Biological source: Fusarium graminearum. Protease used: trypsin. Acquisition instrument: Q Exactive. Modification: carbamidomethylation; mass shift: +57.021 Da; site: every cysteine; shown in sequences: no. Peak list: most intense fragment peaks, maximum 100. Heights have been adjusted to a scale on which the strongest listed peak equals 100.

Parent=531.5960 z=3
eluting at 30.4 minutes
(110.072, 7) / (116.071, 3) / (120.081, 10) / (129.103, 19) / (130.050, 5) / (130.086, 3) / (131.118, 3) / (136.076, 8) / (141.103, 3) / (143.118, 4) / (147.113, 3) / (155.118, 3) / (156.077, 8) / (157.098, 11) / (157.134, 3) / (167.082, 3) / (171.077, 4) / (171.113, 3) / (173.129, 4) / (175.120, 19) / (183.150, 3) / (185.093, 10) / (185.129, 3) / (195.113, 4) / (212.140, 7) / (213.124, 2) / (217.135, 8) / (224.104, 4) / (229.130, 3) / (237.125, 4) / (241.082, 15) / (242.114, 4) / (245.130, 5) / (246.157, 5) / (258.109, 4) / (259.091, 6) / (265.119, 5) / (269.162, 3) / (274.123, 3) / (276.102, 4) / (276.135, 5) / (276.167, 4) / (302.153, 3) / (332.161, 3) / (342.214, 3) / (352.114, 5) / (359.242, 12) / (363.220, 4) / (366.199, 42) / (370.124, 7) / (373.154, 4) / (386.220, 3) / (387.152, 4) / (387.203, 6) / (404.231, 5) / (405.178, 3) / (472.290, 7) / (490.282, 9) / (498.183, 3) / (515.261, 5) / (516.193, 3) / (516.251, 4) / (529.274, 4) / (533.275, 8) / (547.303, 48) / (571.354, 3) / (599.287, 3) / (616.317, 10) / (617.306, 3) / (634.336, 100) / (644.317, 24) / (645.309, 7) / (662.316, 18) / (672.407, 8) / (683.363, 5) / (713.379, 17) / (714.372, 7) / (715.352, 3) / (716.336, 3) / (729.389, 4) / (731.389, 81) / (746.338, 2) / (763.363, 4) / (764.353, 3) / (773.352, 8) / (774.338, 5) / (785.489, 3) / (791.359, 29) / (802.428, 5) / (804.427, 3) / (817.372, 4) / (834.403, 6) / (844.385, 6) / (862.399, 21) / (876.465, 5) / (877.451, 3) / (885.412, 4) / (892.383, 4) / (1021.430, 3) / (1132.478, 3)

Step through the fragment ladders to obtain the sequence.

Given a precursor m/z of 531.5960 and a charge of 3+, the neutral mass equals 1591.766 Da.

y ladder (C-terminus first), start = water + proton (19.018):
y1 175.120: +156.102 = R
y2 246.157: +71.037 = A
y3 359.242: +113.085 = L/I
y4 490.282: +131.040 = M
y5 547.303: +57.021 = G
y6 634.336: +87.033 = S
y7 731.389: +97.053 = P
y8 802.428: +71.039 = A
The last y ion falls 790.35 short of MH+, which corresponds to a stretch that the mass alone does not identify

b-ion ladder, read starting at the N-terminus, from a single proton (1.007):
b 404.231: +403.224 = a stretch that the mass alone does not identify
b 533.275: +129.044 = E
b 662.316: +129.041 = E
b 791.359: +129.043 = E
b 862.399: +71.040 = A

Together the steps give <gap 403.224>EEEAPSGMLAR, with each open stretch written as its mass. L = Leu or Ile.

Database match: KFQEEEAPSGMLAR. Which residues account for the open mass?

403.224 = KFQ (calculated 403.222)
Total: 1591.766 Da calculated, 1591.766 Da from the precursor.

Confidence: secure, 99%
Interpreted peaks: 120.081 (immonium F), 157.098 (int PS-CO), 157.134 (int LA-CO), 167.082 (int PS-H2O), 175.120 (y1), 185.093 (int PS), 185.129 (int LA), 224.104 (int PSG-H2O), 229.130 (y2-NH3), 241.082 (int EE-H2O), 242.114 (int PSG), 246.157 (y2), 258.109 (int QE), 259.091 (int EE), 276.102 (int SGM), 276.135 (int FQ), 302.153 (int GML), 342.214 (y3-NH3), 359.242 (y3), 366.199 (y7++), 373.154 (int PSGM), 386.220 (b3-H2O), 387.152 (int QEE), 387.203 (b3-NH3), 404.231 (b3), 405.178 (int FQE), 490.282 (y4), 515.261 (b4-H2O), 516.193 (int QEEE), 516.251 (b4-NH3), 533.275 (b4), 547.303 (y5), 617.306 (y6-NH3), 634.336 (y6), 662.316 (b5), 713.379 (y7-H2O), 731.389 (y7), 763.363 (a6), 773.352 (b6-H2O), 774.338 (b6-NH3), 791.359 (b6), 802.428 (y8), 834.403 (a7), 844.385 (b7-H2O), 862.399 (b7)